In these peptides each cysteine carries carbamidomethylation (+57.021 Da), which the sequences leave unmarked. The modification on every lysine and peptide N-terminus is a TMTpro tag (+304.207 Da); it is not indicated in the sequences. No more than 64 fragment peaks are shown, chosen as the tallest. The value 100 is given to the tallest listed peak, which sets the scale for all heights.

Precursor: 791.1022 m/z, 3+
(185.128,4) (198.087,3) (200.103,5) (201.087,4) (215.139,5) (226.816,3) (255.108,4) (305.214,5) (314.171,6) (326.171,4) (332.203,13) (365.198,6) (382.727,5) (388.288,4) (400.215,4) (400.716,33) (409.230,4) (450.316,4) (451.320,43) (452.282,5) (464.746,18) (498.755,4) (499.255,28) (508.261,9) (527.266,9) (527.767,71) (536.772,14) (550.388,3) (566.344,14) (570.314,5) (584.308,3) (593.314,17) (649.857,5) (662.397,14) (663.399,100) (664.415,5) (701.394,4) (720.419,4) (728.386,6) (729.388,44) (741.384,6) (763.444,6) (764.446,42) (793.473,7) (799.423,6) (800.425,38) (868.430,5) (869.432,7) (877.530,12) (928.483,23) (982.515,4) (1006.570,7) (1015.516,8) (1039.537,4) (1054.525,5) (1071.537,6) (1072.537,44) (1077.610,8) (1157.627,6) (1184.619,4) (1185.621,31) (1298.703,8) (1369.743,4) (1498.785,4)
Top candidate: MGFNNLGVDNLVENVK
Conf.: strong
Mods: only the fixed ones | Molecular formula: C92[13C]14H173N23[15N]4O31S | Monoisotopic mass: 2370.2863 Da | Mass error: -0.6 ppm | Matched intensity: 7% | Bond coverage: 4 of 15 | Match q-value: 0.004 | Neutral mass: 2370.285 Da | Residues whose order the peaks leave open: M1-N5, L6-V12, E13-N14
What each peak is: y1 (451.320), y2 (550.388), y4 (793.473), b5 (868.430), cleaved tag (305.214)

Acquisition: Enzyme: trypsin. Which instrument? Orbitrap Fusion Lumos.